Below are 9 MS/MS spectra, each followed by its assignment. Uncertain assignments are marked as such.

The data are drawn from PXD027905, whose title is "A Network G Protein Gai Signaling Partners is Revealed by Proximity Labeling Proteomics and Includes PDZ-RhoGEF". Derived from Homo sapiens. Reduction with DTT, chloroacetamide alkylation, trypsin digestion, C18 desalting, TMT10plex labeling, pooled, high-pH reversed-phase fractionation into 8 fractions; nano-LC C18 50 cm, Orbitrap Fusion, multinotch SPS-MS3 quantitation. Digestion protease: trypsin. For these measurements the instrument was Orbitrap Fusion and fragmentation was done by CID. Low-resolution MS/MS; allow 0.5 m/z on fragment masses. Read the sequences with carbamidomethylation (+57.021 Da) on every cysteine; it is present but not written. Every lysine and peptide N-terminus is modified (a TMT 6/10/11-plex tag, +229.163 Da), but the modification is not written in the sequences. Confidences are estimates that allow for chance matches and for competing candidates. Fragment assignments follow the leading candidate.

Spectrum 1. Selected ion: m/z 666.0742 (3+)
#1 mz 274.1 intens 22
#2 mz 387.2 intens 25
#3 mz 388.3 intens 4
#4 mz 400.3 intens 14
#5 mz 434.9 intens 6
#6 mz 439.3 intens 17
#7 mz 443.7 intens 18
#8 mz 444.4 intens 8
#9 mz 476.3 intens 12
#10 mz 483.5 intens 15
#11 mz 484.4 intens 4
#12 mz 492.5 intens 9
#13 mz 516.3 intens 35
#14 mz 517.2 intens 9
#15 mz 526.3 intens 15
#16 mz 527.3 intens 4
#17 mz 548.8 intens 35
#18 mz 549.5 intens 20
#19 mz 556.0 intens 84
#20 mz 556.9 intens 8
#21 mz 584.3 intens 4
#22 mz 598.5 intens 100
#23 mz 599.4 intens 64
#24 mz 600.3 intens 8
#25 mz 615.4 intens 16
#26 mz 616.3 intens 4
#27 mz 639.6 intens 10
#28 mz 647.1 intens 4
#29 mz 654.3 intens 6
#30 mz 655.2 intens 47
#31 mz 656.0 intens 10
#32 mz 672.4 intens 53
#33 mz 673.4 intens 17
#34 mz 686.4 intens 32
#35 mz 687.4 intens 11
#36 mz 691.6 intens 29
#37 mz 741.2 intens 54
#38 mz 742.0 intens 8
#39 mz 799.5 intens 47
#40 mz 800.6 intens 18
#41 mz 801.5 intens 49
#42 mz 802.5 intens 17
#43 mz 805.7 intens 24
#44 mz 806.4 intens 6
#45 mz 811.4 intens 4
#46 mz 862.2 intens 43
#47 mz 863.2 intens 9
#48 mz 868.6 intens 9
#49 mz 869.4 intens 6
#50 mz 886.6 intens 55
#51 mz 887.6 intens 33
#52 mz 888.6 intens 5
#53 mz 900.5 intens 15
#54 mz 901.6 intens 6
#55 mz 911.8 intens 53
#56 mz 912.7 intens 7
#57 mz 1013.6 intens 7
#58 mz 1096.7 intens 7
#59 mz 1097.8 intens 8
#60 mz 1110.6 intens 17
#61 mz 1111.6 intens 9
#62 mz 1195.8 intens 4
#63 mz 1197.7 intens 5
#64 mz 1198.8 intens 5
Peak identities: y(8) at 1013.6; y(9) at 1110.6; y(9) 2+ at 556.0; y(10) at 1197.7; b(2) at 686.4; b(3) at 799.5; b(4) at 886.6; b(5) 2+ at 492.5; b(12) 2+ at 911.8; b(4)-H2O at 868.6; y(7) 2+ or b(4) 2+ at 443.7; b(2) isotope at 687.4; b(3) isotope at 800.6; b(4)-H2O isotope at 869.4; b(4) isotope at 887.6
Plausible peptides:
1. VKISPQLLLAM[Dioxidation]HR (prob. 0.65)

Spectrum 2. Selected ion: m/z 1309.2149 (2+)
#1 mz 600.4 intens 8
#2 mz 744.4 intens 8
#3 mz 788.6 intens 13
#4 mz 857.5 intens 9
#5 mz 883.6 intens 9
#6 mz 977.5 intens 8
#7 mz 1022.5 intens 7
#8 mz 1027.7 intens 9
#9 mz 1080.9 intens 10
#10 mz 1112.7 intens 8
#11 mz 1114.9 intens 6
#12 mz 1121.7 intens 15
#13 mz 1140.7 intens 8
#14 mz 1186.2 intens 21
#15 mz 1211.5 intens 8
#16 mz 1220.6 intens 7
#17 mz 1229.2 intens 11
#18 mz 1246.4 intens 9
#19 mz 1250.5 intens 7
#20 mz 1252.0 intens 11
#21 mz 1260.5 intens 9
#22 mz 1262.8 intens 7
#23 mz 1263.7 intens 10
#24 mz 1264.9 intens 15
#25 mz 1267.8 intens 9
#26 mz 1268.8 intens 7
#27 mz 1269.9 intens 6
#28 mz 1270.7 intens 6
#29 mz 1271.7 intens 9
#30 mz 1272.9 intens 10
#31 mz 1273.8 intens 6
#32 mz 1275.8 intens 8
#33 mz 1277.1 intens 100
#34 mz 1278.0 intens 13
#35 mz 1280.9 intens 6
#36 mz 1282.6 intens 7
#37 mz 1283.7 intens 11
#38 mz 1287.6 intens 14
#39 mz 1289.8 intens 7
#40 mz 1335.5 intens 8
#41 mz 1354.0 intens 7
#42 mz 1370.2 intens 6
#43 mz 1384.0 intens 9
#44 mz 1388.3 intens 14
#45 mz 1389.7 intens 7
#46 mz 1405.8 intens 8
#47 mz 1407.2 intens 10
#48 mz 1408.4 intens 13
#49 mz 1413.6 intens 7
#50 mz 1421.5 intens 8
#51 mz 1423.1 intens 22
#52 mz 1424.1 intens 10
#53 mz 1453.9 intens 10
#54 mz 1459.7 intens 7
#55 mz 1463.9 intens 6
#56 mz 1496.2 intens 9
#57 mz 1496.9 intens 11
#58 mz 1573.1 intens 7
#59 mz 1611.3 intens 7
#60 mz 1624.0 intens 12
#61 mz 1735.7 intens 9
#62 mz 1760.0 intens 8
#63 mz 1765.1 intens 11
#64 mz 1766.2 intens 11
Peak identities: y(6) at 600.4; y(12) at 1263.7; y(14) at 1405.8; y(18) at 1760.0; b(6) at 744.4; b(7) at 857.5; b(9) at 1027.7; b(10) at 1140.7; b(11) at 1211.5; b(12) at 1282.6; b(13) at 1354.0; y(15)-NH3 at 1459.7; b(17)-H2O at 1765.1; a(10) at 1112.7; b(17)-H2O isotope at 1766.2
Plausible peptides:
1. DLSAAGIGLLAAATQSLSM[Oxidation]PASLGR picked at isotope +1 (prob. 0.90)
PTMs: oxidation on M19
Elemental formula: C109[13C]4H195N30[15N]O37S
Calculated monoisotopic mass: 2615.4155 Da

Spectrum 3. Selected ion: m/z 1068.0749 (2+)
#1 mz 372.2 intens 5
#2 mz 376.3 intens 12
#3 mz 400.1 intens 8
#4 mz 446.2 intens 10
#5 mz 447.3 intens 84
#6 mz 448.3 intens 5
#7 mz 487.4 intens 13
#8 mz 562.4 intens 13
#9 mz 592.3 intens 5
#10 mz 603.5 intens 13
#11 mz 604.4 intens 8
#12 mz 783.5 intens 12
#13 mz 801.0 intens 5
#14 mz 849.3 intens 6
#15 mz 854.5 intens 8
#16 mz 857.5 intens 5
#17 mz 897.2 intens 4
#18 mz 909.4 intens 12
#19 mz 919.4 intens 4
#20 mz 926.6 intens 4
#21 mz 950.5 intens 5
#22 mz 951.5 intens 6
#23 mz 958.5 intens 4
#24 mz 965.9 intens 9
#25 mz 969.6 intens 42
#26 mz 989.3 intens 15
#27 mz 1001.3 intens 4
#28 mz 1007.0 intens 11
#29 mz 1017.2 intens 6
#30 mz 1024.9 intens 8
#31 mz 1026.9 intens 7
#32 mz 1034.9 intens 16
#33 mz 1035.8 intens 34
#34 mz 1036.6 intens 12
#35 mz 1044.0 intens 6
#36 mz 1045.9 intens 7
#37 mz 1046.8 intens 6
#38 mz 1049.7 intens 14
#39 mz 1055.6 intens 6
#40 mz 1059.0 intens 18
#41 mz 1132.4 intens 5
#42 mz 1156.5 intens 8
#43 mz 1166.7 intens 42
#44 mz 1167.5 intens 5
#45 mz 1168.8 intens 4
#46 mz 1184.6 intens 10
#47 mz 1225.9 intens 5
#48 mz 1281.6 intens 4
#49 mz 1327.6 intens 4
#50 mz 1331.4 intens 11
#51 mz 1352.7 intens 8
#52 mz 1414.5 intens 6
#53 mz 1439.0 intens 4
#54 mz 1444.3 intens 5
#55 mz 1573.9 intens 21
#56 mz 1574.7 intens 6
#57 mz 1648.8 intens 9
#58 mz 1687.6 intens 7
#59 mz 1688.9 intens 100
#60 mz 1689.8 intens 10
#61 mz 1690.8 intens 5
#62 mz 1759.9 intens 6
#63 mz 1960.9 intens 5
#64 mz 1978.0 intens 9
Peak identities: y(1) at 376.3; y(2) at 447.3; y(3) at 562.4; y(8) at 1166.7; y(9) at 1281.6; y(10) at 1352.7; y(13) at 1648.8; b(3) at 487.4; b(6) at 783.5; b(7) at 854.5; b(8) at 969.6; b(10) at 1184.6; b(13) at 1573.9; b(14) at 1688.9; b(15) at 1759.9; precursor-H2O 2+ at 1059.0; y(2) isotope at 448.3; b(14) isotope at 1689.8
Plausible peptides:
1. GLSPAQADSQFLEN[Deamidated]AK (prob. 0.99)
PTMs: deamidation on N14
Elemental formula: C88[13C]8H153N21[15N]2O31
Calculated monoisotopic mass: 2134.1312 Da
Precursor mass error: +1.9 ppm

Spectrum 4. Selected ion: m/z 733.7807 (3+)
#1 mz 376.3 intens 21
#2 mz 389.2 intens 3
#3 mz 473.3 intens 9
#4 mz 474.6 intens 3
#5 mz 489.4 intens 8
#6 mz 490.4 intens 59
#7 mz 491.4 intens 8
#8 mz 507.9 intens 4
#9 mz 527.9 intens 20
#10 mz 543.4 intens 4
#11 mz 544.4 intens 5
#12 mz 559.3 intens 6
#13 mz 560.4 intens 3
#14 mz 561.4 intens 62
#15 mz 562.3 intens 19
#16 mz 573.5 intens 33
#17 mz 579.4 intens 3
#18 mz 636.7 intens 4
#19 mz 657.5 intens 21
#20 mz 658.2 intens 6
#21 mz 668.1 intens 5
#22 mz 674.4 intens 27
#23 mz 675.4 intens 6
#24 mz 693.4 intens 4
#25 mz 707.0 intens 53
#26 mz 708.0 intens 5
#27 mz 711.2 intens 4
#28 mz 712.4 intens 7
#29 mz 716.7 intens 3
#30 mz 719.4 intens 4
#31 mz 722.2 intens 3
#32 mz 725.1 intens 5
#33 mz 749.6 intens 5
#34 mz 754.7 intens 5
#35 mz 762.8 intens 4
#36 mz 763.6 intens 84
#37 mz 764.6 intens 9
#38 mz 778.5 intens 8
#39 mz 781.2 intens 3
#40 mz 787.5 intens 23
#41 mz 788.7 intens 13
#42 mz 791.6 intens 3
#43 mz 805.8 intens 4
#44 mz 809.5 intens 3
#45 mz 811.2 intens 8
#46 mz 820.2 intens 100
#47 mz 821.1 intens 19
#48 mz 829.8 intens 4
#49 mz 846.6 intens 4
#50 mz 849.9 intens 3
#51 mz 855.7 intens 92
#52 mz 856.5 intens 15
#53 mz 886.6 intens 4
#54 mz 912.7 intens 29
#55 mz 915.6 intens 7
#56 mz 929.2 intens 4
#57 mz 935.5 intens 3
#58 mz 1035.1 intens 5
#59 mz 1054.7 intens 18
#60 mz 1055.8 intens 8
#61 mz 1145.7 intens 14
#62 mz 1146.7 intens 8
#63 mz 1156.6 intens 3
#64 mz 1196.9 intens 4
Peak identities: y(1) at 376.3; y(2) at 490.4; y(3) at 561.4; y(4) at 674.4; y(5) at 787.5; y(6) at 886.6; y(8) at 1054.7; y(8) 2+ at 527.9; b(3) at 579.4; b(5) at 791.6; b(7) at 935.5; b(9) at 1145.7; b(9) 2+ at 573.5; b(12) 2+ at 707.0; b(13) 2+ at 763.6; b(14) 2+ at 820.2; b(15) 2+ at 855.7; b(16) 2+ at 912.7; y(2)-NH3 at 473.3; y(3)-H2O at 543.4; y(3)-NH3 at 544.4; b(11) 2+ or y(4)-NH3 at 657.5; y(2) isotope at 491.4; y(3) isotope at 562.3; y(4) isotope at 675.4; y(8) isotope at 1055.8; b(9) isotope at 1146.7
Plausible peptides:
1. VHLPN[Deamidated]GSPIPAVLLANK (prob. 0.95)
PTMs: deamidation on N5
Elemental formula: C96[13C]8H173N23[15N]2O26
Calculated monoisotopic mass: 2198.3193 Da
Precursor mass error: +0.5 ppm

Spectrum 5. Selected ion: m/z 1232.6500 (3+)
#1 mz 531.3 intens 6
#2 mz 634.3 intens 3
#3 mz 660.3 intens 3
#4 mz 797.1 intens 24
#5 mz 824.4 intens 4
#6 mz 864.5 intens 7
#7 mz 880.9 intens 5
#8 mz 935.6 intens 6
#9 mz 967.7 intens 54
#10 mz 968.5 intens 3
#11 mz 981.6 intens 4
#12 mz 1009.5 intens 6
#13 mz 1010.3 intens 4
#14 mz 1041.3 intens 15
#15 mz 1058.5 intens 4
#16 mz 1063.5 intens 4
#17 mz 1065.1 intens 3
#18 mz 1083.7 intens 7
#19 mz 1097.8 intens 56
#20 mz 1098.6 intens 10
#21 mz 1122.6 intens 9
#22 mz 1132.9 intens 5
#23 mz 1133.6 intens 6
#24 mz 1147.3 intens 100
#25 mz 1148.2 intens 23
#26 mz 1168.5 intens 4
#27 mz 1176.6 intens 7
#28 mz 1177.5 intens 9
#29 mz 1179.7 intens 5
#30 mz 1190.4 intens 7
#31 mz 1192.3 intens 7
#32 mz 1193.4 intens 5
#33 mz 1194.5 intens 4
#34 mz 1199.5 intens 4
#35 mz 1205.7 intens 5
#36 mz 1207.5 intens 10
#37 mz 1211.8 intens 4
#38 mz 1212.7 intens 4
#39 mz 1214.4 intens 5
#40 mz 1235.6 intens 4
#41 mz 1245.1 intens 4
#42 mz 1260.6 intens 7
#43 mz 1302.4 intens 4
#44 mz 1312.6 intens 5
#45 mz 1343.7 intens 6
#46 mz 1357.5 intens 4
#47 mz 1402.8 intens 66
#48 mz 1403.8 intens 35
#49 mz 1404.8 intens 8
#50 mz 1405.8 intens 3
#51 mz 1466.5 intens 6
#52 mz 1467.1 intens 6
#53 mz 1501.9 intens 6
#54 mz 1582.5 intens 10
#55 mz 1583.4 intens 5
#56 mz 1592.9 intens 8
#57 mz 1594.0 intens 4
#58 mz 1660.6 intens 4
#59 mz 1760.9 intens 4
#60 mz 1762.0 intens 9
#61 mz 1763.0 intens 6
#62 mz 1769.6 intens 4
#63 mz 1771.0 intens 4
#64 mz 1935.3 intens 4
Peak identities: y(3) at 634.3; y(5) at 864.5; y(6) at 935.6; y(7) at 1063.5; y(8) at 1176.6; y(10) at 1402.8; y(11) at 1501.9; y(13) at 1762.0; y(23) 2+ at 1582.5; b(2) at 531.3; b(3) at 660.3; b(6) at 1009.5; b(7) at 1122.6; b(8) at 1235.6; b(9) at 1592.9; b(9) 2+ at 797.1; b(12) 2+ at 967.7; b(13) 2+ at 1041.3; b(14) 2+ at 1097.8; b(15) 2+ at 1147.3; b(24) 2+ at 1660.6; b(6) isotope at 1010.3; y(10) isotope at 1403.8; b(9) isotope at 1594.0; y(13) isotope at 1763.0
Plausible peptides:
1. WDEYGEIIKPEDFLVPELQATEEEK picked at isotope +1 (prob. 0.99)
PTMs: only the fixed ones
Elemental formula: C161[13C]12H263N32[15N]3O53
Calculated monoisotopic mass: 3693.9274 Da

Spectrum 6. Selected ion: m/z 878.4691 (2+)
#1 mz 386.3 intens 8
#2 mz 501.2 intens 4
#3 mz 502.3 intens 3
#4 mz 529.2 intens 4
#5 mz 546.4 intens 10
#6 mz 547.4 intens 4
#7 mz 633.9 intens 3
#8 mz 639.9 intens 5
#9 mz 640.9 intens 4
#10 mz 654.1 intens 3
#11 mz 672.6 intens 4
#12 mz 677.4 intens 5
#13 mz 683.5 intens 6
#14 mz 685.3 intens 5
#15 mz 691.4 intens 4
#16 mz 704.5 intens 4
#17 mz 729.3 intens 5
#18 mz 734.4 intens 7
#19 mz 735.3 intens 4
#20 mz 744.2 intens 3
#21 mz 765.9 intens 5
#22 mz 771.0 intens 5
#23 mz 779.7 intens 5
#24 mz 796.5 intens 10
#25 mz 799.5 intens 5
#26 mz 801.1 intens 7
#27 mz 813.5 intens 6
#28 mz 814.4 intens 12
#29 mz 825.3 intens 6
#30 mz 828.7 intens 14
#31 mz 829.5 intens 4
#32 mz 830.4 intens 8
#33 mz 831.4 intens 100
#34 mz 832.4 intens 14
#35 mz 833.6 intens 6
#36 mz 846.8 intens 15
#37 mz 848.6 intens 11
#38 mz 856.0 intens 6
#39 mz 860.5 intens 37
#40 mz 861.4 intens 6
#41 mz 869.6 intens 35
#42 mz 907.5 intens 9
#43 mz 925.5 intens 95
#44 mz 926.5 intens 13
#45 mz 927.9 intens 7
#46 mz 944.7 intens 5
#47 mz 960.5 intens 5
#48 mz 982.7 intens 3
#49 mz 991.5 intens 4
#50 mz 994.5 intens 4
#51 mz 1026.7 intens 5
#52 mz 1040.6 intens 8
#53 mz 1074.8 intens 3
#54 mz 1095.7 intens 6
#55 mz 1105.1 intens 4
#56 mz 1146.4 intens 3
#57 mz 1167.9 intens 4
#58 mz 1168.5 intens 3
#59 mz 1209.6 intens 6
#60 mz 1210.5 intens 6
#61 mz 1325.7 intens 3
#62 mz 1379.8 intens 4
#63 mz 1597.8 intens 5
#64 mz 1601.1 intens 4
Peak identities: y(4) at 683.5; y(5) at 796.5; y(6) at 925.5; y(7) at 1040.6; b(1) at 386.3; b(2) at 501.2; b(5) at 831.4; b(6) at 960.5; y(6)-H2O at 907.5; b(5)-H2O at 813.5; b(5)-NH3 at 814.4; precursor-H2O 2+ at 869.6; b(5) isotope at 832.4; y(6) isotope at 926.5
Plausible peptides:
1. RDNTN[Deamidated]EIYSGK (prob. 0.98)
PTMs: deamidation on N5
Elemental formula: C69[13C]8H124N18[15N]2O26
Calculated monoisotopic mass: 1754.9205 Da
Precursor mass error: +1.8 ppm

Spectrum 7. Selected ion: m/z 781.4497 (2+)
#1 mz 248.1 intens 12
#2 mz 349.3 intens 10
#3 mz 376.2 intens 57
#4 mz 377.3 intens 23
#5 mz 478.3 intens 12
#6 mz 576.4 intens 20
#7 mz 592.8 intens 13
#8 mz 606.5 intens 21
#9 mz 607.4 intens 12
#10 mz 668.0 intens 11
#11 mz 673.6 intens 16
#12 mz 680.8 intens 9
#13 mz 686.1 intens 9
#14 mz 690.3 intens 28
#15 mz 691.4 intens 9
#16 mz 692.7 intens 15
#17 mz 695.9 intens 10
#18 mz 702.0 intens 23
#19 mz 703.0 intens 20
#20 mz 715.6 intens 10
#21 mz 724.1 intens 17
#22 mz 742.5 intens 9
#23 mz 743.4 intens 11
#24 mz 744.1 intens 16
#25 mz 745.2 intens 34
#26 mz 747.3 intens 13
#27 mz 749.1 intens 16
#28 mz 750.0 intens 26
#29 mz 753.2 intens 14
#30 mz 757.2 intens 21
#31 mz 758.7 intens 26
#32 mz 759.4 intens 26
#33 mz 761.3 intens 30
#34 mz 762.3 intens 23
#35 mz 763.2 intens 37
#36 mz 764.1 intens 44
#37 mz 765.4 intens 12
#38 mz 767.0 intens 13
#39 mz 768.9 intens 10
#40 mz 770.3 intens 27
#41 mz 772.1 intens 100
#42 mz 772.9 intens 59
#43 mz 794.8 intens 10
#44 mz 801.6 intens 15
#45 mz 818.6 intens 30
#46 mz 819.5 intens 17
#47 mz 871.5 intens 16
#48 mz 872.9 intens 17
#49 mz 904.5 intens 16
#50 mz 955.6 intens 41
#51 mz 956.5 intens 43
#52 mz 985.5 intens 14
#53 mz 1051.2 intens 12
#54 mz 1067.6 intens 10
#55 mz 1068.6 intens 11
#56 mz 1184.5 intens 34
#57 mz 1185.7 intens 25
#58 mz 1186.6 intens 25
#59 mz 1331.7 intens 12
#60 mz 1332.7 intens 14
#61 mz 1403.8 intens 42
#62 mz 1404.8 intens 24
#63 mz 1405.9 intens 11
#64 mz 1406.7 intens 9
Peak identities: y(1) at 376.2; y(3) at 576.4; y(4) at 690.3; y(5) at 818.6; y(6) at 955.6; y(8) at 1184.5; b(2) at 478.3; b(3) at 606.5; b(4) at 743.4; b(5) at 871.5; b(6) at 985.5; b(7)-H2O at 1068.6; a(1) at 349.3; precursor-H2O 2+ at 772.1; y(4) isotope at 691.4; y(5) isotope at 819.5
Plausible peptides:
1. FTQHQNTVK picked at isotope +1 (prob. 0.99)
PTMs: only the fixed ones
Elemental formula: C64[13C]8H115N17[15N]2O19
Calculated monoisotopic mass: 1559.8826 Da

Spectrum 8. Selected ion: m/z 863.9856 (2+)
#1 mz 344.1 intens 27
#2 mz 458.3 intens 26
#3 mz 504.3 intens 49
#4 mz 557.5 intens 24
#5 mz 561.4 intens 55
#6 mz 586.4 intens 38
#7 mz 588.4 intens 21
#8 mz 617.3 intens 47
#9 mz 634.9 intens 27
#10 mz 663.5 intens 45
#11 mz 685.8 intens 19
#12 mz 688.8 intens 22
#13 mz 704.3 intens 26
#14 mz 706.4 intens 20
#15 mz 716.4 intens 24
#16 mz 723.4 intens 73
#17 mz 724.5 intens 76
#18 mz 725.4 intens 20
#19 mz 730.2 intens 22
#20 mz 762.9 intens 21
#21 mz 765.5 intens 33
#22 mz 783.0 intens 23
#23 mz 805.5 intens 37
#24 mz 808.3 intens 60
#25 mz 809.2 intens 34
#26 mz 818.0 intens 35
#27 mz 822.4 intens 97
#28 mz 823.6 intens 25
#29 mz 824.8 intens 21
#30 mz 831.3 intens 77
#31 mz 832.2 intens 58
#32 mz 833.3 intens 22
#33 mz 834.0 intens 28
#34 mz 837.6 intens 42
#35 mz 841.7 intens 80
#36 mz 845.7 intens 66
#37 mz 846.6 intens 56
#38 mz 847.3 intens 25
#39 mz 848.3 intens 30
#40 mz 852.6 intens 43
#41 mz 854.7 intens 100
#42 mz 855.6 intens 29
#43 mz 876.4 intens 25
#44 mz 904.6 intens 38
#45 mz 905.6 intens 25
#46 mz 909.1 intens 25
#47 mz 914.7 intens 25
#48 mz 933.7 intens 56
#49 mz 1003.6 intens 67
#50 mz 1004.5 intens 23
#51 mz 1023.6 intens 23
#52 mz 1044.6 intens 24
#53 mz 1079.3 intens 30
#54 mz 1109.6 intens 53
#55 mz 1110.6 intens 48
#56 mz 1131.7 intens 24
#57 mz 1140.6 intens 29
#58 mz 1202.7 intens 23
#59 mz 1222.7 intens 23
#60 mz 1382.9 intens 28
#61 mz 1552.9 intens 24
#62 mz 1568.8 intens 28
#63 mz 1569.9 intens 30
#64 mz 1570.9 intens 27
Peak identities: y(4) at 458.3; y(5) at 586.4; y(6) at 723.4; y(7) at 822.4; y(10) at 1109.6; y(11) at 1222.7; y(12) at 1382.9; b(2) at 504.3; b(3) at 617.3; b(4) at 704.3; b(5) at 805.5; b(6) at 904.6; b(7) at 1003.6; b(8) at 1140.6; b(9) 2+ at 634.9; b(10) 2+ at 663.5; y(6)-NH3 at 706.4; a(6) at 876.4; precursor-H2O 2+ at 854.7; y(7) isotope at 823.6; b(6) isotope at 905.6; b(7) isotope at 1004.5
Plausible peptides:
1. NCISTVVHQGLIR picked at isotope +1 (prob. 0.99)
PTMs: only the fixed ones
Elemental formula: C71[13C]4H129N22[15N]O21S
Calculated monoisotopic mass: 1724.9559 Da

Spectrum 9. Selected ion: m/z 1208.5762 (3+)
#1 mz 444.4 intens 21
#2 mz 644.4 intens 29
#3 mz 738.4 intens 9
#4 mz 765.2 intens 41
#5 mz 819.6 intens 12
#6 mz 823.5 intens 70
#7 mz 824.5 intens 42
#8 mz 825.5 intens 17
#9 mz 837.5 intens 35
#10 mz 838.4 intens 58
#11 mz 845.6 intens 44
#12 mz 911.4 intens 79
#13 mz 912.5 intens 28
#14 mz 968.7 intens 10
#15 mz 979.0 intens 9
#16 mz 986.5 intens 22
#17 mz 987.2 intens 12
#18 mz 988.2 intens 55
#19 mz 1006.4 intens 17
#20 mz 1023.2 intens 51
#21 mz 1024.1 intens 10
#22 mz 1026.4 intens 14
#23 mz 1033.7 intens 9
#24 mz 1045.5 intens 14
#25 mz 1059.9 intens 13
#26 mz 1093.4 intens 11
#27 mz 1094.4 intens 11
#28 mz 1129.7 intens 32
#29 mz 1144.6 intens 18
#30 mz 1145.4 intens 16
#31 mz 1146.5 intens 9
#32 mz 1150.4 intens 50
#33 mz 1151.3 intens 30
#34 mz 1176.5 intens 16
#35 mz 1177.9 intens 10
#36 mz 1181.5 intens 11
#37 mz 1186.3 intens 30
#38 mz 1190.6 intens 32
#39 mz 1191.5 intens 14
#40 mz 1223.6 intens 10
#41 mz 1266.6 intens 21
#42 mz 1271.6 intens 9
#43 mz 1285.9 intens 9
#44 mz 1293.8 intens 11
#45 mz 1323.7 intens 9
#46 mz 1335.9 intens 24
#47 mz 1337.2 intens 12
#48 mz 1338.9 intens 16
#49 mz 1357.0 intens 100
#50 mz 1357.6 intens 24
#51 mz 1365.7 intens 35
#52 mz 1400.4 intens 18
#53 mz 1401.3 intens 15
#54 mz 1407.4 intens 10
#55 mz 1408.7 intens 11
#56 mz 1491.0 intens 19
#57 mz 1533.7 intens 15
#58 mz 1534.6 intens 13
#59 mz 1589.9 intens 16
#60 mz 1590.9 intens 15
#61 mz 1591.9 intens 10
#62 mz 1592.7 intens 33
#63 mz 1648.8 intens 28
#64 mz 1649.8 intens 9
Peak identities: y(6) at 765.2; y(9) at 1006.4; y(10) at 1093.4; y(14) at 1592.7; y(15) 2+ at 845.6; y(18) 2+ at 988.2; y(19) 2+ at 1045.5; y(21) 2+ at 1129.7; y(25) 2+ at 1357.0; b(5) at 644.4; b(8) at 911.4; b(12) at 1365.7; b(14) at 1533.7; b(15) at 1648.8; b(21) 2+ at 1144.6; b(25) 2+ at 1357.6; y(11)-NH3 at 1190.6; a(3) at 444.4; b(8) isotope at 912.5; y(11)-NH3 isotope at 1191.5; b(14) isotope at 1534.6; b(15) isotope at 1649.8
Plausible peptides:
1. GGQGDPAVPTQQPADPSTPEQQNSPSGSEQFVR picked at isotope +1 (prob. 0.85)
PTMs: only the fixed ones
Elemental formula: C149[13C]4H237N44[15N]O57
Calculated monoisotopic mass: 3621.7135 Da